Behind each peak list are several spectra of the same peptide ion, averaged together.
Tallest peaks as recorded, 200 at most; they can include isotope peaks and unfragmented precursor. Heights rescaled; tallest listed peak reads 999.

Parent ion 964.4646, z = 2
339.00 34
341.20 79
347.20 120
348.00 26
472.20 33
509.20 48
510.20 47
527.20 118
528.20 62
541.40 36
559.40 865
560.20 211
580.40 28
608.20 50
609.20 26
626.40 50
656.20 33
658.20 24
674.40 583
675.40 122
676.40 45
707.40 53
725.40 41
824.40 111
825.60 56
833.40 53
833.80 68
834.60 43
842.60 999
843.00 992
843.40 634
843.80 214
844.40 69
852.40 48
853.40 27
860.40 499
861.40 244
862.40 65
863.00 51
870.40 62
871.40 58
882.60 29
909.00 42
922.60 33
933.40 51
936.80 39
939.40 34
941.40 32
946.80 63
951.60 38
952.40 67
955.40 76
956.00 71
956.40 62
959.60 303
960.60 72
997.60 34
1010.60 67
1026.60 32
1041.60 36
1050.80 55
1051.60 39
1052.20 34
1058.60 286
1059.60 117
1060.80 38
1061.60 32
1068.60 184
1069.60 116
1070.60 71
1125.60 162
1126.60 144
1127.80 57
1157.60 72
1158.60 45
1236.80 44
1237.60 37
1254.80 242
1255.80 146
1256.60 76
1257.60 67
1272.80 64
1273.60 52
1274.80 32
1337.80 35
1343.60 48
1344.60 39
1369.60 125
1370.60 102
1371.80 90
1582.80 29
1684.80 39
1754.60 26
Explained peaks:
- 347.20: y3 +ATR
- 559.40: y5 +PD
- 674.40: y6 +D
- 860.40: y7 +W
- 959.60: y8 +V
- 1058.60: y9 +V
- 1157.60: y10 +V
- 1272.80: y11 +D
- 1343.60: y12 +A
- 842.60: y16 2+
- 870.40: b9
- 1068.60: b11 +VV
- 1254.80: b12 +W
- 1369.60: b13 +D
- 541.40: y5-H2O
- 1041.60: y9-NH3
- 852.40: b9-H2O
- 951.60: b10-H2O
- 1236.80: b12-H2O
- 675.40: y6 M+1
- 853.40: b9-H2O M+1
- 861.40: y7 M+1
- 960.60: y8 M+1
- 1059.60: y9 M+1
- 1069.60: b11 M+1
- 1158.60: y10 M+1
- 1255.80: b12 M+1
- 1344.60: y12 M+1
- 1370.60: b13 M+1
Best candidate: IMPGADADVVVWDPDATR
P(correct): 0.99
Theoretical neutral mass: 1926.9146 Da; Bonds covered: 10 of 17

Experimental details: The sample comes from Danio rerio. Fragmentation = CID. The fragment scans are low resolution (about ±0.5 m/z).